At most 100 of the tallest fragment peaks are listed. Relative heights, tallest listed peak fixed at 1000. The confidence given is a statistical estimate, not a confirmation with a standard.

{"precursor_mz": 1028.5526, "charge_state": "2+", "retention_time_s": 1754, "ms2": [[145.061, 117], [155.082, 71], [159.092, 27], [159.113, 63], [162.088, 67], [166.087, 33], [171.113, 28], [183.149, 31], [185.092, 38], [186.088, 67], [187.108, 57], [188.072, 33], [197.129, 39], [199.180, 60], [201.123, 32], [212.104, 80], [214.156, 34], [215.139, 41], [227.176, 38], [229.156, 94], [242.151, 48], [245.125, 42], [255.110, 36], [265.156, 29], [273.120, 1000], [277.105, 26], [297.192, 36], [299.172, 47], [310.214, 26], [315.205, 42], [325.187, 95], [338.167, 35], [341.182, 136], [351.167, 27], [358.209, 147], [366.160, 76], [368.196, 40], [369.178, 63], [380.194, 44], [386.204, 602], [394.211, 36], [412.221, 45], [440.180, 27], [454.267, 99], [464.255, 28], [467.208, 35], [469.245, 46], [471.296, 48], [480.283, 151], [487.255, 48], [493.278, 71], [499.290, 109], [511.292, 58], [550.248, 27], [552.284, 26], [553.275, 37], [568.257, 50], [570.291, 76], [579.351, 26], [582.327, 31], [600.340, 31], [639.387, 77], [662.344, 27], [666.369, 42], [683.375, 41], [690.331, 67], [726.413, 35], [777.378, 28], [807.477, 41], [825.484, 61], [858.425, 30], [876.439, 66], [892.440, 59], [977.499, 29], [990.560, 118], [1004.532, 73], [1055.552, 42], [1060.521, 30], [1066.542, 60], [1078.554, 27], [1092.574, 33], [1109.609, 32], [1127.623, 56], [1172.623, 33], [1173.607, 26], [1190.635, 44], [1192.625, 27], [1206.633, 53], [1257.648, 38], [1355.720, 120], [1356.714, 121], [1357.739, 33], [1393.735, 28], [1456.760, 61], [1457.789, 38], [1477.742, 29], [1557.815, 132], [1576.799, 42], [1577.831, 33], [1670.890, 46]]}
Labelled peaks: 166.09 y1 +F | 265.16 y2 +V | 480.28 y4 +KS | 579.35 y5 +V | 990.56 y9 | 1127.62 y10 +H | 1355.72 y12 +PM | 1456.76 y13 +T | 1557.82 y14 +T | 1670.89 y15 +I | 145.06 b2 +SG | 273.12 b3 +Q | 386.20 b4 +L | 499.29 b5 +I | 600.34 b6 +T | 1066.54 b10 | 1477.74 b14 | 1576.80 b15 +V | 1109.61 y10-H2O | 255.11 b3-H2O | 368.20 b4-H2O | 369.18 b4-NH3 | 582.33 b6-H2O | 683.38 b7-H2O | 245.13 a3 | 358.21 a4 | 471.30 a5 | 159.11 internal SV-CO | 186.09 internal GQ | 187.11 internal SV | 197.13 internal IT-H2O | 199.18 internal LI-CO | 201.12 internal IS | 212.10 internal PN | 214.16 internal QL-CO | 215.14 internal IT | 227.18 internal LI | 242.15 internal QL | 297.19 internal SVK-H2O | 299.17 internal GQL | 315.21 internal SVK | 325.19 internal PNI | 366.16 internal PMH | 412.22 internal PNIS | 467.21 internal TPMH | 511.29 internal PNISV | 639.39 internal PNISVK | 1356.71 y12 M+1
Ranking:
* SGQLITTPMHPNISVKSVF	99%
Molecular formula: C92H150N24O27S
Monoisotopic mass: 2055.0823 Da
Error: +4.1 ppm
Intensity explained: 66%
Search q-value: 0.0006
Protein: Putative Nitrite oxidoreductase, membrane subunit (NITMOv2_3624, A0A0K2GGE5)
Protein positions: 70-88
Taxon: Nitrospira moscoviensis

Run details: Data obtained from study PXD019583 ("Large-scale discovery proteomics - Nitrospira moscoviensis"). The analysed material came from Nitrospira moscoviensis. The protein sample was treated with chymotrypsin for digestion. Measured on Q Exactive.